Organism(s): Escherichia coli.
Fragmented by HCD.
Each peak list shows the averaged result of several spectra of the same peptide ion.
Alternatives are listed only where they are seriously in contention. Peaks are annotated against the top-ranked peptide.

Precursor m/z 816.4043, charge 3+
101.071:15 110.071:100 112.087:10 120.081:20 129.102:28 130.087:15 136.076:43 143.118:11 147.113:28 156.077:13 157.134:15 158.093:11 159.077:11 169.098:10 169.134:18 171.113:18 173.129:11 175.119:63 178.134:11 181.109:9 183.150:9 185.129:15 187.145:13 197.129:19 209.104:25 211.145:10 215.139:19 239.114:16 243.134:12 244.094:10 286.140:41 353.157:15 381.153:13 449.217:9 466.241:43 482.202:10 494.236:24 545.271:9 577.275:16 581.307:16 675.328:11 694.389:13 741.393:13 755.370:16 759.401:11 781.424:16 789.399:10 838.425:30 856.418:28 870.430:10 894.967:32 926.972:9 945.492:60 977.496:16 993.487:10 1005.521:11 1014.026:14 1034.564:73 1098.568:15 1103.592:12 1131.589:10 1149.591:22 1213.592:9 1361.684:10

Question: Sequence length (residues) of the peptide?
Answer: Length: 23 residues.

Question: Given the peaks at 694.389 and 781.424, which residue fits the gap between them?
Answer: Observed 87.035, residue mass 87.032, matched to serine (S).

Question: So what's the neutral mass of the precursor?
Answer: Neutral mass = 3 × (m/z − 1.00728) = 2446.191 Da.

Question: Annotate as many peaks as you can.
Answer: 175.119 y1+ +R | 581.307 y5+ | 694.389 y6+ +L | 781.424 y7+ +S | 1098.568 y10+ +GM(ox)L | 1213.592 y11+ +N(deam) | 870.430 y16++ | 926.972 y17++ +I | 977.496 y18++ +T | 171.113 b2+ +IG | 286.140 b3+ +D | 494.236 b5+ +AH | 675.328 b13++ | 158.093 y1-NH3+ | 1034.564 y10-CH4SO+ | 1149.591 y11-CH4SO+ | 1361.684 y13-CH4SO+ | 838.425 y16-CH4SO++ | 894.967 y17-CH4SO++ | 945.492 y18-CH4SO++ | 577.275 b6-H2O+ | 1005.521 b10-NH3+ | 143.118 a2+ | 466.241 a5+ | 244.094 GDA internal | 381.153 GDAH internal | 110.071 immonium H | 112.087 immonium R-NH3 | 136.076 immonium Y

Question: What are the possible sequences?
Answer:
  IGDAHTIGTRPDN(deam)GM(ox)LSLGVSYR 0.99